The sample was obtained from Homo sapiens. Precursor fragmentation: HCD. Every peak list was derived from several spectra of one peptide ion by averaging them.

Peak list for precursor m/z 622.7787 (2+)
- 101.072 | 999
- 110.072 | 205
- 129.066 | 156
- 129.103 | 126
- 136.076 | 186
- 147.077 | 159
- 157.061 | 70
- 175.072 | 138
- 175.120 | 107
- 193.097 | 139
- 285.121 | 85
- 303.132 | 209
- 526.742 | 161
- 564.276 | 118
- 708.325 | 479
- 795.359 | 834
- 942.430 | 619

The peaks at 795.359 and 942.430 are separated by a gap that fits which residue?
The peaks are 147.071 apart, matching phenylalanine (F) with residue mass 147.068.

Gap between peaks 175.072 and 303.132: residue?
For a gap of 128.060, the match is glutamine (Q), with residue mass 128.059.

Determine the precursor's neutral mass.
Taking the proton mass 1.00728 off the m/z and then multiplying by 2 gives 1243.543 Da.

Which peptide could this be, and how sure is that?
SSQFSSGSQSSR 0.99

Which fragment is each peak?
101.072 immonium Q, 147.077 a2, 157.061 b2-H2O, 175.072 b2, 175.120 y1, 285.121 b3-H2O, 303.132 b3, 526.742 y10-H2O++, 564.276 y5, 708.325 y7, 795.359 y8, 942.430 y9

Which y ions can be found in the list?
y1, y5, y7, y8 and y9.

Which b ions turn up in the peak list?
b2 and b3.

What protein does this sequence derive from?
Keratin, type I cytoskeletal 14 (KRT14, P02533), residues 428 to 439.

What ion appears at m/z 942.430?
The peak at m/z 942.430 is the ion y9, which here means the last 9 residues (FSSGSQSSR), charge 1+.